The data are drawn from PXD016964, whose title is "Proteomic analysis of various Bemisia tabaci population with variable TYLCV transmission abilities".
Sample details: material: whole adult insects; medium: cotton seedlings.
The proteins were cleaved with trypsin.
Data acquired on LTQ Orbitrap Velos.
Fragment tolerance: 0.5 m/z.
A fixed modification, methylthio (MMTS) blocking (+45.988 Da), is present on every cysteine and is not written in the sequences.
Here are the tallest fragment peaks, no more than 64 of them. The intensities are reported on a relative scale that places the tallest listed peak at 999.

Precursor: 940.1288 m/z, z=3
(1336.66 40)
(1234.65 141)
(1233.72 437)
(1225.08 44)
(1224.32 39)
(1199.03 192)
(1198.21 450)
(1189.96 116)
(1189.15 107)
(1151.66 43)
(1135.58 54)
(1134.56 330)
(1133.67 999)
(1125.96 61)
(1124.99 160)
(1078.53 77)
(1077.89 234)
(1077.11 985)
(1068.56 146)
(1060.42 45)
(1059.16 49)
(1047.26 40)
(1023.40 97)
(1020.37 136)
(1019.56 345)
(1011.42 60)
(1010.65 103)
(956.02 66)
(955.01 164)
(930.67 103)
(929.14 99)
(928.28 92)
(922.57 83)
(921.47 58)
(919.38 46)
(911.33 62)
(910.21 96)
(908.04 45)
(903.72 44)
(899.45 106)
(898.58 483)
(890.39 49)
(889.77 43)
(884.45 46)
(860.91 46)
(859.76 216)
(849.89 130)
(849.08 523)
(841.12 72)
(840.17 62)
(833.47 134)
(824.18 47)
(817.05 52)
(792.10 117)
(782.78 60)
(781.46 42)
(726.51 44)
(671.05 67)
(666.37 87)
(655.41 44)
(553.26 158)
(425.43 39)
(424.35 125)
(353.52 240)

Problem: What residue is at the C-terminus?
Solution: K = lysine.

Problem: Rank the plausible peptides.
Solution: (-17.03)-QLQAELDELVNNQGTADKNVHELEK [0.99]

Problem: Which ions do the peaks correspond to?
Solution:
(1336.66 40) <b(24)²⁺>
(1234.65 141) <unassigned>
(1233.72 437) <y(22)²⁺>
(1225.08 44) <unassigned>
(1224.32 39) <unassigned>
(1199.03 192) <unassigned>
(1198.21 450) <y(21)²⁺>
(1189.96 116) <unassigned>
(1189.15 107) <y(21)-H2O²⁺>
(1151.66 43) <unassigned>
(1135.58 54) <unassigned>
(1134.56 330) <unassigned>
(1133.67 999) <y(20)²⁺>
(1125.96 61) <unassigned>
(1124.99 160) <unassigned>
(1078.53 77) <unassigned>
(1077.89 234) <unassigned>
(1077.11 985) <y(19)²⁺>
(1068.56 146) <unassigned>
(1060.42 45) <unassigned>
(1059.16 49) <unassigned>
(1047.26 40) <unassigned>
(1023.40 97) <b(9)>
(1020.37 136) <unassigned>
(1019.56 345) <y(18)²⁺>
(1011.42 60) <unassigned>
(1010.65 103) <y(18)-H2O²⁺>
(956.02 66) <unassigned>
(955.01 164) <y(17)²⁺>
(930.67 103) <unassigned>
(929.14 99) <unassigned>
(928.28 92) <unassigned>
(922.57 83) <unassigned>
(921.47 58) <unassigned>
(919.38 46) <unassigned>
(911.33 62) <unassigned>
(910.21 96) <unassigned>
(908.04 45) <unassigned>
(903.72 44) <unassigned>
(899.45 106) <unassigned>
(898.58 483) <y(16)²⁺>
(890.39 49) <unassigned>
(889.77 43) <unassigned>
(884.45 46) <unassigned>
(860.91 46) <unassigned>
(859.76 216) <unassigned>
(849.89 130) <unassigned>
(849.08 523) <y(15)²⁺>
(841.12 72) <unassigned>
(840.17 62) <unassigned>
(833.47 134) <unassigned>
(824.18 47) <unassigned>
(817.05 52) <unassigned>
(792.10 117) <y(14)²⁺>
(782.78 60) <unassigned>
(781.46 42) <b(7)>
(726.51 44) <unassigned>
(671.05 67) <y(12)²⁺>
(666.37 87) <b(6)>
(655.41 44) <y(5)>
(553.26 158) <b(5)>
(425.43 39) <b(4) 13C>
(424.35 125) <b(4)>
(353.52 240) <b(3)>